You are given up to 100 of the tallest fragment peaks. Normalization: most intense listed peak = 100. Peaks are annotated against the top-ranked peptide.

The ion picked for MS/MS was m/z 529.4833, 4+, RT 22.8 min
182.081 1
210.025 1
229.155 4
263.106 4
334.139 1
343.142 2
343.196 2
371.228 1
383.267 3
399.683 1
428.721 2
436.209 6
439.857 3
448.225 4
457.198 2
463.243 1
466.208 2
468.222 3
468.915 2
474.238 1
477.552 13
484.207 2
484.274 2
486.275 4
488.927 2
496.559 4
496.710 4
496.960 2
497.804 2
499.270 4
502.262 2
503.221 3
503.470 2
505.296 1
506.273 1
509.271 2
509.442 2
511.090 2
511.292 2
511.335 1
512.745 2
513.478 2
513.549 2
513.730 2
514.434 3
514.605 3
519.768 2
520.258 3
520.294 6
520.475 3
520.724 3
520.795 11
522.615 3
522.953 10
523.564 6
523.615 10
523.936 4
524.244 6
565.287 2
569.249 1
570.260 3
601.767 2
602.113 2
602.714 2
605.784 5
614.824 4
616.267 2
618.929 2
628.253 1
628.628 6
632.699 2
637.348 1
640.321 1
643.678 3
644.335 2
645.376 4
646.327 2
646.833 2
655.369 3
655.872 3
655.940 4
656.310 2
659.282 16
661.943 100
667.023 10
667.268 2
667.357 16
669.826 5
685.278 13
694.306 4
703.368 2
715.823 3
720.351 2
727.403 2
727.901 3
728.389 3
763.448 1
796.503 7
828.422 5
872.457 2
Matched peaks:
| m/z | ion |
|---|---|
| 628.25 | y5 |
| 685.28 | y6 +G |
| 343.14 | y6^2+ |
| 399.68 | y7^2+ +L |
| 457.20 | y8^2+ +D |
| 601.77 | b13^2+ |
| 659.28 | b14^2+ +D |
| 439.86 | b14^3+ |
| 715.82 | b15^2+ +L |
| 477.55 | b15^3+ |
| 496.56 | b16^3+ +G |
| 618.93 | b19^3+ +DHD |
| 661.94 | b20^3+ +E |
| 667.27 | y6-H2O |
| 334.14 | y6-H2O^2+ |
Candidates:
* KKSGGPSDGGDSEDLGDHDEL, 90%
Modifications: none; Molecular formula: C84H131N25O39; Matched intensity: 38%; Bond coverage: 6 of 20; Neutral mass: 2113.904 Da; Residues the ladder does not order: K1-E13, D17-D19

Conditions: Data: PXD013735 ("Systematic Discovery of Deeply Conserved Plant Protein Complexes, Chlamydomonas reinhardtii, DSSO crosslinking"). The sample was taken from Chlamydomonas reinhardtii. Sample details: run type: fraction series; strain: UTEX 90; material: whole-cell native extract; treatment: DSSO crosslinking (0.5 mM, 1 hour); extract: size exclusion chromatography fraction of native extract; fraction: SEC fraction 14. Digestion protease: chymotrypsin. Mass spectrometer: Orbitrap Fusion Lumos. Fragmentation method: CID.